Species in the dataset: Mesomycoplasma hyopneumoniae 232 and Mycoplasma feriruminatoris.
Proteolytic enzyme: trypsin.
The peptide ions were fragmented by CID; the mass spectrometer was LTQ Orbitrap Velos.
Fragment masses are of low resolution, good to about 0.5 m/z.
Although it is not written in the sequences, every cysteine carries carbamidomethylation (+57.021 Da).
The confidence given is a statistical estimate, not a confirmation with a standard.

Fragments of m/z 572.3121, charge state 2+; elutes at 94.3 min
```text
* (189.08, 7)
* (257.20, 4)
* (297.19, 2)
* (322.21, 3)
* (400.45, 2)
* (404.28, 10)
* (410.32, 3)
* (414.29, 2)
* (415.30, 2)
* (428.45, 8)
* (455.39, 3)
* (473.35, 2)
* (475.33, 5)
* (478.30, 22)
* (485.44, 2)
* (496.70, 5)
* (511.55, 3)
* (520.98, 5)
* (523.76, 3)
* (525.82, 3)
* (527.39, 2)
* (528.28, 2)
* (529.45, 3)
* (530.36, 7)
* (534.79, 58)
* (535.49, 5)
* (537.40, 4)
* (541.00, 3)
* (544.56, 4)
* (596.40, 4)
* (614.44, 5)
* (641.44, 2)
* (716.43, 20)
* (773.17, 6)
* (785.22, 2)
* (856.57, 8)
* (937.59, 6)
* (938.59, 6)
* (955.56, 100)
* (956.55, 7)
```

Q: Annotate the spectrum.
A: 955.56 is b10 | 716.43 is y7 | 428.45 is b5 | 856.57 is b9 | 530.36 is y6 | 189.08 is y2 | 956.55 is b10 13C | 937.59 is b10-H2O | 614.44 is b6 | 596.40 is b6-H2O | 410.32 is b5-H2O | 455.39 is y5-H2O | 473.35 is y5 | 297.19 is b4-H2O

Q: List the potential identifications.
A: SIGGIWGNAVIG
Reliability: 99%

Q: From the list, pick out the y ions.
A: y2, y5, y6 and y7.

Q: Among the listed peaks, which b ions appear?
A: b5, b6, b9 and b10.

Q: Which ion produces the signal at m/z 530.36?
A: Identity of m/z 530.36: y6 - the last 6 residues (GNAVIG), charge 1+.

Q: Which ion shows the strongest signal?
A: Ion b10 is the peak at m/z 955.56: the first 10 residues (SIGGIWGNAV), charge 1+.